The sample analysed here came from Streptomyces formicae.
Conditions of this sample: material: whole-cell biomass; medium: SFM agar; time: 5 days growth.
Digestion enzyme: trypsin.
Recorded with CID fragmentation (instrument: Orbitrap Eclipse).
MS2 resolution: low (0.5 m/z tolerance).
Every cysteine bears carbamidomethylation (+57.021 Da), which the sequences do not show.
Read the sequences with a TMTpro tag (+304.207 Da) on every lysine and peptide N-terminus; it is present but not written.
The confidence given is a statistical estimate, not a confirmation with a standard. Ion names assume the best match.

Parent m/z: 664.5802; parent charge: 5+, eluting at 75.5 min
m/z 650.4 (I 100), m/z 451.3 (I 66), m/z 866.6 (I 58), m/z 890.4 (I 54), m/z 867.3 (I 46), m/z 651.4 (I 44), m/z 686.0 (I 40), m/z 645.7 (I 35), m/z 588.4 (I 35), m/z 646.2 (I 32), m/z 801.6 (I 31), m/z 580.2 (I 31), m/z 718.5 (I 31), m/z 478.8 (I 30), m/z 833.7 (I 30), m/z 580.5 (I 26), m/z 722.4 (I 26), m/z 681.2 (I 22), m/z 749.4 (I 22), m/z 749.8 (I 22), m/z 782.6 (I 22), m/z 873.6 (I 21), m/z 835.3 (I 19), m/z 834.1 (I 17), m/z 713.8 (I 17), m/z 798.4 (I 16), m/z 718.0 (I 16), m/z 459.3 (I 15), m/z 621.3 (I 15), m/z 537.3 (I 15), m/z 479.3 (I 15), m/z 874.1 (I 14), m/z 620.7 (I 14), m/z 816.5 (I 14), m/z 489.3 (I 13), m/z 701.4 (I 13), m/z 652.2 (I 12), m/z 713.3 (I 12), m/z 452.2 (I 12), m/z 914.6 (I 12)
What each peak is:
ion	m/z
y1 +K	451.3
y3 +AE	651.4
y4 +A	722.4
y17³⁺	801.6
b2 +IA	489.3
b3 +V	588.4
b4 +L	701.4
b5 +D	816.5
b19³⁺	866.6
b20³⁺ +A	890.4
y1+i	452.2
y3+i	652.2
First choice: IAVLDTGVDATHPDLKDQVAAEK
Est. probability: 0.99
Error: -0.2 ppm
Intensity explained: 35%
Backbone bonds with an ion: 8 of 22
From protein: Peptidase S8/S53 domain-containing protein (KY5_3092, A0A291Q8I4)
Position in protein: 238-260
Species: Streptomyces formicae
Residues the ladder does not order: I1-A2, G7-V19, A21-E22